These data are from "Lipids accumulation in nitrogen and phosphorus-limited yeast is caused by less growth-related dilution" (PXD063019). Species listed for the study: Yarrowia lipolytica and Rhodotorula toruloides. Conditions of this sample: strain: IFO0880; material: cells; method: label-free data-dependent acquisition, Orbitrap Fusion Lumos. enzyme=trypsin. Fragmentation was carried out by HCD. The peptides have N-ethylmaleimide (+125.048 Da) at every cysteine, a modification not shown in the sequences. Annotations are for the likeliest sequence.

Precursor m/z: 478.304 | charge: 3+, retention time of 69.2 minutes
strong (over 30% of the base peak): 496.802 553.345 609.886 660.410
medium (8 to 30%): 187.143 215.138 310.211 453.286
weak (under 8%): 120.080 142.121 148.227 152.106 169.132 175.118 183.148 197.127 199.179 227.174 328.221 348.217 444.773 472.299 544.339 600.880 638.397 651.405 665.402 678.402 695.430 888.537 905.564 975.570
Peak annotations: 175.118 [y1 +R] | 695.430 [y6] | 348.217 [y6²⁺] | 905.564 [y8 +PL] | 453.286 [y8²⁺] | 496.802 [y9²⁺ +S] | 553.345 [y10²⁺ +L] | 609.886 [y11²⁺ +L] | 660.410 [y12²⁺ +T] | 215.138 [b2 +IT] | 328.221 [b3 +L] | 678.402 [y6-NH3] | 888.537 [y8-NH3] | 444.773 [y8-NH3²⁺] | 975.570 [y9-NH3] | 544.339 [y10-H2O²⁺] | 600.880 [y11-H2O²⁺] | 651.405 [y12-H2O²⁺] | 197.127 [b2-H2O] | 310.211 [b3-H2O] | 187.143 [a2] | 472.299 [parent-H2O³⁺] | 199.179 [int LL-CO] | 227.174 [int LL]
Proposed peptides:
#1 ITLLSPLPGRLPR (confidence 0.99)
PTMs: none
Formula: C66H117N19O16
Matched intensity: 95%
Cleavages seen: 7 of 12
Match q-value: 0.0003
Protein match: Polynucleotide 5'-hydroxyl-kinase GRC3 (CLP1, A0A0K3CKY7)
Location: 571-583
Organism: Rhodotorula toruloides
Residues the ladder does not order: P6-L7, P8-P12